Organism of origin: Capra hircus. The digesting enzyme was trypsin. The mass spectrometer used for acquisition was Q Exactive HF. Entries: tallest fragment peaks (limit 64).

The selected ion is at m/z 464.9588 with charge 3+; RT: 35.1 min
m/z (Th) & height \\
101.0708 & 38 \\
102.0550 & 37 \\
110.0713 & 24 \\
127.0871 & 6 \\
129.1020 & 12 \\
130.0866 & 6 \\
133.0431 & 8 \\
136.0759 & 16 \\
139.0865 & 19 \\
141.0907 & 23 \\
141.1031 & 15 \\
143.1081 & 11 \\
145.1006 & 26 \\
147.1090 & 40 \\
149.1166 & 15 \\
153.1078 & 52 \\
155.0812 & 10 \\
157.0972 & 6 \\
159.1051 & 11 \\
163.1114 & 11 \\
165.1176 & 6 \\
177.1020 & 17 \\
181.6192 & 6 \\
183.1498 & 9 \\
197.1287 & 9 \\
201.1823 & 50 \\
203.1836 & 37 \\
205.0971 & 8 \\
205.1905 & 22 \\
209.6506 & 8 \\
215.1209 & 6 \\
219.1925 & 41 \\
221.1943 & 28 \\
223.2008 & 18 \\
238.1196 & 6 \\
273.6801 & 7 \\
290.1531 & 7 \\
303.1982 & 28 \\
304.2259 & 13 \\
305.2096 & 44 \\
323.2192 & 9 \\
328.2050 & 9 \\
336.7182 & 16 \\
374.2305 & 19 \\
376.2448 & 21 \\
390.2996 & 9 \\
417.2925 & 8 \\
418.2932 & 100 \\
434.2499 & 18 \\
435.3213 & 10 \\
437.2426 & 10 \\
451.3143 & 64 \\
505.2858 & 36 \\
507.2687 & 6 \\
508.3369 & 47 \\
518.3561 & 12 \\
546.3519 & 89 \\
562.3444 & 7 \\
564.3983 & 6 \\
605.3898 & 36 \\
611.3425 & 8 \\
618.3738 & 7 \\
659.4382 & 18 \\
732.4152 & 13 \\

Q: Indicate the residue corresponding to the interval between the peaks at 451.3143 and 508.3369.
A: Delta = 57.0226; match: glycine (G) (residue mass 57.0215).

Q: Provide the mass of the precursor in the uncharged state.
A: 1391.855 Da; that is (m/z − 1.00728) times 3.

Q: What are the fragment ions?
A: 451.3143 y1 | 508.3369 y2 | 605.3898 y3 | 303.1982 y3^2 | 418.2932 b1 | 546.3519 b2 | 659.4382 b3 | 390.2996 a1 | 518.3561 a2 | 101.0708 Imm-Q | 102.0550 Imm-E | 305.2096 whole tag

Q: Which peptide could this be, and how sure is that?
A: [+304.2054]-LQLEPGK[+304.2054]
Probability correct: 95%

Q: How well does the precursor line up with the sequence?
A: The computed m/z is 464.9605; the error is therefore -3.7 ppm.

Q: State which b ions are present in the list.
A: b1, b2 and b3.

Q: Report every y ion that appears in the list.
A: y1, y2 and y3.